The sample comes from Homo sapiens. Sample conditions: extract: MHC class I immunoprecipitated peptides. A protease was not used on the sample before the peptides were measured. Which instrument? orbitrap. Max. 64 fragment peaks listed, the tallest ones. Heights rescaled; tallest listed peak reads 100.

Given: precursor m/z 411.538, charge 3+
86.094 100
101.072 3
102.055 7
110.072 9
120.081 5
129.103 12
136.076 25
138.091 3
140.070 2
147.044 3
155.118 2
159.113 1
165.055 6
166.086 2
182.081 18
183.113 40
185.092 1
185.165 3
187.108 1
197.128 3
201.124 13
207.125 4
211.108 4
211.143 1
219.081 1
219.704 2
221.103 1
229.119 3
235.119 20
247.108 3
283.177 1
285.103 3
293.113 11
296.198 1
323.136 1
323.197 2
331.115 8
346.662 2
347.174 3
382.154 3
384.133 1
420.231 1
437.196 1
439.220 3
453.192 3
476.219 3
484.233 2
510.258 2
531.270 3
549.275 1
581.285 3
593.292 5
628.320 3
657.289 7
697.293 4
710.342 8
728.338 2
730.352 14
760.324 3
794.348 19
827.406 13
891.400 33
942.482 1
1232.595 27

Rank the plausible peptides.
EVIPHM(ox)AKEY, probability 99%

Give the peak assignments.
86.094: immonium L/I, 891.400: y7, 1232.595: p, 136.076: immonium Y, 235.119: int(PH), 794.348: y6, 182.081: y1, 730.352: y6-CH4SO, 201.124: a2, 827.406: y7-CH4SO, 293.113: y2-H2O, 110.072: immonium H, 657.289: y5, 102.055: a1, 593.292: y5-CH4SO, 207.125: int(PH-CO), 211.108: b2-H2O, 453.192: int(PHM(ox)A), 347.174: int(M(ox)AK), 581.285: int(PHM(ox)AK), 476.219: int(M(ox)AKE), 382.154: int(PHM(ox)), 229.119: b2, 285.103: int(HM(ox)), 439.220: y3, 510.258: y4, 484.233: int(HM(ox)AK), 211.143: int(IP), 437.196: y7-H2O++, 219.081: int(M(ox)A)

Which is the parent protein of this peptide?
UDP-glucose:glycoprotein glucosyltransferase 2 (UGGT2, Q9NYU1), residues 1276 to 1285.

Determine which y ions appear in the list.
y1, y3, y4, y5, y6 and y7.